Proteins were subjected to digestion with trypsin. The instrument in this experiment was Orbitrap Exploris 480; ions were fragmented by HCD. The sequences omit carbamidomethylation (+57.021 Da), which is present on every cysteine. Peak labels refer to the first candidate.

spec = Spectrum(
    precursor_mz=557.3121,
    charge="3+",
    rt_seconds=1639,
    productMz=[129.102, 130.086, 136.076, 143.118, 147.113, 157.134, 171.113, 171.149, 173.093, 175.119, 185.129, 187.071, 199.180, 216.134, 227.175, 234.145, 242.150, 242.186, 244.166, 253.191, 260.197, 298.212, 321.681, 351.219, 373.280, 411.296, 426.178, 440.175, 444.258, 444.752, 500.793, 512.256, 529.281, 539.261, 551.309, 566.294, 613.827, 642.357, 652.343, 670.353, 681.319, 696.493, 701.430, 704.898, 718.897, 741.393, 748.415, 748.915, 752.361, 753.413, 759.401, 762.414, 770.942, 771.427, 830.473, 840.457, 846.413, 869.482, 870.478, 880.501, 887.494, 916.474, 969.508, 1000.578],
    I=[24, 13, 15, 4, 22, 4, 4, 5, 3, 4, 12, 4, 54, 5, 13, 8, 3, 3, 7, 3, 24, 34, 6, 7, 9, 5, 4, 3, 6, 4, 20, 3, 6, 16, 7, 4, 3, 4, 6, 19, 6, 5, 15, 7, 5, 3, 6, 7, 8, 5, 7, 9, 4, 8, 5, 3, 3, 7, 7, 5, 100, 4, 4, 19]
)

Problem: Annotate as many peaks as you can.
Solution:
- 147.113: y1 +K
- 234.145: y2 +S
- 701.430: y6
- 351.219: y6++
- 830.473: y7 +E
- 887.494: y8 +G
- 1000.578: y9 +I
- 500.793: y9++
- 770.942: y14++
- 187.071: b2 +EG
- 670.353: b6
- 840.457: b8 +IG
- 969.508: b9 +E
- 613.827: b11++ +TR
- 718.897: b13++ +PL
- 762.414: b14++ +S
- 129.102: y1-H2O
- 130.086: y1-NH3
- 216.134: y2-H2O
- 869.482: y8-H2O
- 539.261: b5-H2O
- 652.343: b6-H2O
- 753.413: b14-H2O++
- 642.357: a6
- 551.309: parent-H2O+++
- 143.118: internal-IG-CO
- 171.113: internal-IG
- 199.180: internal-II-CO
- 227.175: internal-II
- 870.478: y8-H2O iso1

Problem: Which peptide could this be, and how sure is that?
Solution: EGDRVIIGETRPLSK, 0.99

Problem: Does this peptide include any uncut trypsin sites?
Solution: Uncut after R4; total 1.